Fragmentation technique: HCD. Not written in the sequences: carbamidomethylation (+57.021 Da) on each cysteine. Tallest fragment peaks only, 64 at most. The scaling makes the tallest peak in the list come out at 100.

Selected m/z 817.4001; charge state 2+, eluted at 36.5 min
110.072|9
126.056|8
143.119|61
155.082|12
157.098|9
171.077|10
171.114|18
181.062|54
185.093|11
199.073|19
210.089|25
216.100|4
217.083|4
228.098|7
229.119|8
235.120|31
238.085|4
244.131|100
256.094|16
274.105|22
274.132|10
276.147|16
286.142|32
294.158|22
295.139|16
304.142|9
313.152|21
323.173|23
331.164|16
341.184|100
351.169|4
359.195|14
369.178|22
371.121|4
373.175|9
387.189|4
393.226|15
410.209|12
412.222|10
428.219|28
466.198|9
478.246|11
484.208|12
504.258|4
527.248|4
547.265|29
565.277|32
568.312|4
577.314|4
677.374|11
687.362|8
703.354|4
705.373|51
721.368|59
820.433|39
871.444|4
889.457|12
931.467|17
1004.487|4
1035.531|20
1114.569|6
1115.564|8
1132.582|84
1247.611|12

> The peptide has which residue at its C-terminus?
That is alanine (A).

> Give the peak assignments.
Imm-H	110.072
int(GI-CO)	143.119
int(PG)	155.082
int(VG)	157.098
int(GI)	171.114
int(PS)	185.093
b2-H2O	199.073
int(SQ)	216.100
b2	217.083
int(ID)	229.119
int(HP)	235.120
y3	244.131
b3-H2O	256.094
b3	274.105
int(GID)	286.142
int(GVH)	294.158
y4-H2O	313.152
y4	331.164
a4	359.195
b4-H2O	369.178
int(SGID)	373.175
b4	387.189
int(VGVH)	393.226
y5-H2O	410.209
int(PSQV)	412.222
y5	428.219
b5-H2O	484.208
y6-H2O	547.265
y6	565.277
int(PSQVGV)	568.312
y8-H2O	703.354
y8	721.368
y9	820.433
y10-NH3	931.467
y11	1035.531
y12-H2O	1114.569
y12-NH3	1115.564
y12	1132.582
y13	1247.611

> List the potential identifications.
ESGIDPSQVGVHPSPGA (0.99)

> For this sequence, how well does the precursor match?
Expected m/z 817.3945; deviation +6.9 ppm.